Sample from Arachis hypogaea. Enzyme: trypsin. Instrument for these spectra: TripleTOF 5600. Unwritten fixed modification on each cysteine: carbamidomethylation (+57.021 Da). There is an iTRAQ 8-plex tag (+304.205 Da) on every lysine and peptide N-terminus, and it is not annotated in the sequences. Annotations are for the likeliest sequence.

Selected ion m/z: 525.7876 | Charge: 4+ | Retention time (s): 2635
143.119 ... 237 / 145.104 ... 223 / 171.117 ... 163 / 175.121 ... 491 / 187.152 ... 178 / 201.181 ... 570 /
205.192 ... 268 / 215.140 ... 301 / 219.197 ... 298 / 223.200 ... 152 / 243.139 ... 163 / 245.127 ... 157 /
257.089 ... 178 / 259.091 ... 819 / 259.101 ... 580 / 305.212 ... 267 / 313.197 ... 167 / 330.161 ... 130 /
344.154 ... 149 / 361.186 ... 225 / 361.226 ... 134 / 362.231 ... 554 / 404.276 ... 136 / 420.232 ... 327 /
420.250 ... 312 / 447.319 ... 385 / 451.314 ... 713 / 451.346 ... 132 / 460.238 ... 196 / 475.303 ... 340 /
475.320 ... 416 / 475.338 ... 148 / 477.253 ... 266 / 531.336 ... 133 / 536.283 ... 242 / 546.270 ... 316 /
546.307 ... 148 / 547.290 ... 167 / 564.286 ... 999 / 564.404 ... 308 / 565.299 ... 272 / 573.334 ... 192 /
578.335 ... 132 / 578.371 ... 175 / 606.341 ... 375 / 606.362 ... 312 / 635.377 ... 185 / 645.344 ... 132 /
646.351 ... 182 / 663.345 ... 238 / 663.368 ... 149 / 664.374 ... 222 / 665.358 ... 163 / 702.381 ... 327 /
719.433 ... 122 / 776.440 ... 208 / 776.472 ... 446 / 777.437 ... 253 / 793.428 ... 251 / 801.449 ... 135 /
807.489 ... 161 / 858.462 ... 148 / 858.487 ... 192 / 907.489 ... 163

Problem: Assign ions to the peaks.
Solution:
451.31  y1 +K
564.40  y2 +L
807.49  y4 +DQ
420.23  b1 +D
477.25  b2 +G
564.29  b3 +S
663.37  b4 +V
776.44  b5 +L
907.49  b6 +M
546.27  b3-H2O
645.34  b4-H2O
305.21  whole tag

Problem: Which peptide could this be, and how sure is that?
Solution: DGSVLMSVSLDQLK (firm)

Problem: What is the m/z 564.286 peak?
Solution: The ion observed at m/z 564.286 is b3. It represents the first 3 residues (DGS), charge 1+.

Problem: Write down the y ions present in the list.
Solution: y1, y2 and y4.

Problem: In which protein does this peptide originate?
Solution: 4-hydroxy-3-methylbut-2-en-1-yl diphosphate synthase (ferredoxin), chloroplastic (Ahy_B03g068506, A0A445AAB1), residues 417 to 430 (shared; other genes: 1).

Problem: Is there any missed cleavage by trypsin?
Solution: None were missed.